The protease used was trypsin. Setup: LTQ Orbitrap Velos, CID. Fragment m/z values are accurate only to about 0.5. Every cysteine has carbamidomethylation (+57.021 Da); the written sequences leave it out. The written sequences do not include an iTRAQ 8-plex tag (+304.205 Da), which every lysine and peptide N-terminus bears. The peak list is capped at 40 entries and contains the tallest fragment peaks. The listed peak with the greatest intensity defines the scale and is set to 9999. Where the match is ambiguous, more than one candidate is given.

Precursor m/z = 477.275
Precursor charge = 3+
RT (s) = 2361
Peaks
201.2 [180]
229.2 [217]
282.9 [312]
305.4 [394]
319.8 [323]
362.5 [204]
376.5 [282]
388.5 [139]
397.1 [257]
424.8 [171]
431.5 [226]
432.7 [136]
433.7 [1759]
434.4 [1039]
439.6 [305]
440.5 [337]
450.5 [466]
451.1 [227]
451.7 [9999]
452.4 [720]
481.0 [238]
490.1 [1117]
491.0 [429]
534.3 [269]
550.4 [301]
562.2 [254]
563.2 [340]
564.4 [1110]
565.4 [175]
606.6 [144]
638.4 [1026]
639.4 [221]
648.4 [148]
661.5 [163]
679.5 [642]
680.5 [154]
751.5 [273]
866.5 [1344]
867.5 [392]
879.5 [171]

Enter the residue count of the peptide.
The peptide is 7 residues long.

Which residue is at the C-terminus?
Lysine, symbol K.

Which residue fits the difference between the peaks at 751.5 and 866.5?
The gap amounts to 115.0; the matching residue is aspartate (D) at residue mass 115.0.

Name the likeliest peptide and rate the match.
1. EGM[+15.9949]IDIK | 99%

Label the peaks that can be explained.
282.9 (y_2²⁺); 376.5 (b_4²⁺); 397.1 (y_4²⁺); 433.7 (b_5²⁺); 434.4 (b_1 or y_1-NH3); 490.1 (y_6-H2O²⁺ or b_6²⁺); 564.4 (y_2); 565.4 (y_2 13C); 638.4 (b_3); 639.4 (b_3 13C); 679.5 (y_3); 680.5 (y_3 13C); 751.5 (b_4); 866.5 (b_5); 867.5 (b_5 13C)

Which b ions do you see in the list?
b3, b4 and b5.